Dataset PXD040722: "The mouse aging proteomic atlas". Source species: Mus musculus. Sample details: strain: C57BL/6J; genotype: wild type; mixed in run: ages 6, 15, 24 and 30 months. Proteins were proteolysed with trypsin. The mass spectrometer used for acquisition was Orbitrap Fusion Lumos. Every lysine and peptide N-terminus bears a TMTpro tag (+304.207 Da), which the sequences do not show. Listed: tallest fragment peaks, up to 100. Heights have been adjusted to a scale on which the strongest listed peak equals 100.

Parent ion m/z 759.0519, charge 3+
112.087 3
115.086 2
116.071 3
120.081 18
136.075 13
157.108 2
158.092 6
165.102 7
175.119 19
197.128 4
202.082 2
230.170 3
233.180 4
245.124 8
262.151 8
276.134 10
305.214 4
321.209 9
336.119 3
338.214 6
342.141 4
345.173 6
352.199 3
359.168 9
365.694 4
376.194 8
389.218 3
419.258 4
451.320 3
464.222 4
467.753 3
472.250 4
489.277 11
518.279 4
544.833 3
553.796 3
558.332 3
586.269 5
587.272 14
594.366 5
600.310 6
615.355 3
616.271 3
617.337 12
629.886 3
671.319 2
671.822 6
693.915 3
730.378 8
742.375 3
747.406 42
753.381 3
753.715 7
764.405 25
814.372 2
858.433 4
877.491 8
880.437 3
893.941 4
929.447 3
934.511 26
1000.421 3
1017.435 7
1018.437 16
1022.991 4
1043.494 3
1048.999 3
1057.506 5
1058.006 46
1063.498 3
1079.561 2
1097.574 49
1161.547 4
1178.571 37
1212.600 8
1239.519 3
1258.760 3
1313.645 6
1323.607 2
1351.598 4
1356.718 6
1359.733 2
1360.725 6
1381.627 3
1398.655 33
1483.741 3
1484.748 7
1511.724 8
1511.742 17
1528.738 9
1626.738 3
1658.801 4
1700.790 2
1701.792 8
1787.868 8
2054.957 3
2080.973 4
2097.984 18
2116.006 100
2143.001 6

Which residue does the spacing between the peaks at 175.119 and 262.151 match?
gap=87.032; residue=serine (S); residue mass=87.032

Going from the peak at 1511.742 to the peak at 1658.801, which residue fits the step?
Delta = 147.059; match: phenylalanine (F) (residue mass 147.068).

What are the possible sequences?
NRGDQSTDYGIFQINSR
Confidence in the match: 99%

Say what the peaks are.
112.087,imm(R-NH3)
120.081,imm(F)
136.075,imm(Y)
157.108,y1-H2O
158.092,y1-NH3
175.119,y1
202.082,int NS
245.124,y2-NH3
262.151,y2
276.134,int FQ
305.214,whole tag
336.119,int DYG
359.168,y3-NH3
365.694,b4-NH3++
376.194,y3
389.218,int IFQ
419.258,b1
467.753,y8++
472.250,y4-NH3
489.277,y4
558.332,b2-NH3
600.310,y5-NH3
615.355,b3-NH3
617.337,y5
671.319,b9++
730.378,b4-NH3
747.406,b4
753.381,prec-NH3+++
753.715,prec-NH3+++ isotope
764.405,y6
858.433,b5-NH3
877.491,y7
893.941,b13++
934.511,y8
1079.561,y9-H2O
1097.574,y9
1161.547,b8-NH3
1178.571,b8
1212.600,y10
1313.645,y11
1381.627,b10-NH3
1398.655,b10
1483.741,a11
1511.724,y13-NH3
1511.742,b11
1528.738,y13
1626.738,y14-NH3
1658.801,b12
1700.790,y15